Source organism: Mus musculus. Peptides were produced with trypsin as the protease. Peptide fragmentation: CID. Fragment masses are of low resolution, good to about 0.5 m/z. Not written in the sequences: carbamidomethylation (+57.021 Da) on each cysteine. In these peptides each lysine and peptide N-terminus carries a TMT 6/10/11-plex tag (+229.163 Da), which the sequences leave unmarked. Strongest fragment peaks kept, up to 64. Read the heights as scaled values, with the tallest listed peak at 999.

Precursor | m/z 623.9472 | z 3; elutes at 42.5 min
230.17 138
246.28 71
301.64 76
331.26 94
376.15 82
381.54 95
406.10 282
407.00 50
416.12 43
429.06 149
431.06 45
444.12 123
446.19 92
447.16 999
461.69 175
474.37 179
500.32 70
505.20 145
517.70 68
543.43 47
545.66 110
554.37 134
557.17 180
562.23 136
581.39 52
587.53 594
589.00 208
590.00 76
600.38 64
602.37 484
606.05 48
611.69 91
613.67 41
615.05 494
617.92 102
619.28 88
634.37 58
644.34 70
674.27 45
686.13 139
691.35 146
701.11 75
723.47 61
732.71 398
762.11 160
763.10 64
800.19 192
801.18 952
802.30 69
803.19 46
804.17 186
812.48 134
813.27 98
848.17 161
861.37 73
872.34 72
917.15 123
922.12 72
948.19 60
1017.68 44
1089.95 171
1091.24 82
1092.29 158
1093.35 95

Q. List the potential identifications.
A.
* SVLDGCSCCPVCAR, probability 99%

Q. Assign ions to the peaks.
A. 246.28 (y2), 301.64 (y5++), 381.54 (y6++), 406.10 (y3), 407.00 (y3 isotope), 416.12 (b2), 461.69 (y7++), 505.20 (y4 or y8++), 545.66 (b8-H2O++), 602.37 (y5), 613.67 (y10++), 617.92 (p-H2O+++), 644.34 (b4), 674.27 (b10-H2O++), 732.71 (b11++), 762.11 (y6), 763.10 (y6 isotope), 848.17 (b13++), 861.37 (b6), 922.12 (y7)